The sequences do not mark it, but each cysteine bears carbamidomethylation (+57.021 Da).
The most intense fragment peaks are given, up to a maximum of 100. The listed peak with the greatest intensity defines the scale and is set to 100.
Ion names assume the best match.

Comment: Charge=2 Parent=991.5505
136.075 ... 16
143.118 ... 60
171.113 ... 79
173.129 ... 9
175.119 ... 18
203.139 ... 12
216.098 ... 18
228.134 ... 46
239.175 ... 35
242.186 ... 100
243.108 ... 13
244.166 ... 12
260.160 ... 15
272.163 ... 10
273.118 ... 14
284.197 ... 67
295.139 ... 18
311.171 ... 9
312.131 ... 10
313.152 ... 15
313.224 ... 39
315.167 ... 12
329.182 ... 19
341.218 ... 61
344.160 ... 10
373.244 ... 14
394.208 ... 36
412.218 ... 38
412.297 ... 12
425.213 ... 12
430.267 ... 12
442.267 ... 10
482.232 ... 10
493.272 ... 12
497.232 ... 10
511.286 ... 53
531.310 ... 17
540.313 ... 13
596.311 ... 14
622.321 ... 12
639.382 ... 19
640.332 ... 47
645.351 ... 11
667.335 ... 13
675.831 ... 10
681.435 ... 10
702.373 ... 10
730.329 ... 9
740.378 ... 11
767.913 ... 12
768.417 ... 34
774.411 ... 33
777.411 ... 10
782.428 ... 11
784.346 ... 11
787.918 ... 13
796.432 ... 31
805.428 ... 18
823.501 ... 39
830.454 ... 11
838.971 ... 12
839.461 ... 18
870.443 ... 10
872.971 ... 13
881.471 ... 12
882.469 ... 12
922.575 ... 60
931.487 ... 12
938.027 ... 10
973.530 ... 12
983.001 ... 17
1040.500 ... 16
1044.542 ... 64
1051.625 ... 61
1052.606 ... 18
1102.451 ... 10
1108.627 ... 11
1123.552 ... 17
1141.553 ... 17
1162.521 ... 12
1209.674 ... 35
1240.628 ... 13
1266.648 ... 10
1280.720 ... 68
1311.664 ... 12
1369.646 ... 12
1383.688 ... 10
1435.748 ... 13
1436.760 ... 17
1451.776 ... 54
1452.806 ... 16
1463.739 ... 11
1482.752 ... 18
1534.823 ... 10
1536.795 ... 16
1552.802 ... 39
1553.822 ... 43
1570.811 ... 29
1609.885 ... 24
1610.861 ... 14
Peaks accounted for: y2 +LA 203.139 | y3 +G 260.160 | y4 +I 373.244 | y5 +G 430.267 | y6 +T 531.310 | y7 +N 645.351 | y8 +G 702.373 | y11 +GTA 931.487 | y18 1570.811 | b2 +GL 171.113 | b3 +L 284.197 | b4 +K 412.297 | b9 823.501 | b10 +V 922.575 | b11 +E 1051.625 | b12 +G 1108.627 | b13 +T 1209.674 | b14 +A 1280.720 | b16 +GN 1451.776 | b17 +T 1552.802 | b18 +G 1609.885 | b18++ 805.428 | y14-H2O 1240.628 | b17-H2O 1534.823 | b17-H2O++ 767.913 | b17-NH3++ 768.417 | b18-H2O++ 796.432 | b20-H2O++ 881.471 | b21-H2O++ 938.027 | a2 143.118 | internal GGT 216.098 | internal GIG 228.134 | internal AGN 243.108 | internal GNT 273.118 | internal PGGT 313.152 | internal GGTV 315.167 | internal TGIG 329.182 | internal GIGL 341.218 | internal PGGTV 412.218 | internal PGGTVV 511.286
Shortlist:
  GLLKPGGTVVEGTAGNTGIGLA, 0.99
Calculated mass: 1981.0844 Da
Precursor error: +1.0 ppm
Share of listed intensity explained: 52%
Cleavages seen: 15 of 21
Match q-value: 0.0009
Protein: Cysteine synthase 1 (NEMVEDRAFT_v1g118014, A7SH12)
Protein positions: 55-76
Organism: Nematostella vectensis
Precursor neutral mass: 1981.086 Da
Termini: one end was not made by the enzyme

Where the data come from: This sample is of Nematostella vectensis origin. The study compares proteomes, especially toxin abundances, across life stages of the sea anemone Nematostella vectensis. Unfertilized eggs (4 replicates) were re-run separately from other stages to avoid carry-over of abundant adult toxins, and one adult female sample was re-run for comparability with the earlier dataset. The protease used was trypsin. MS2 spectra: HCD, acquired on Q Exactive.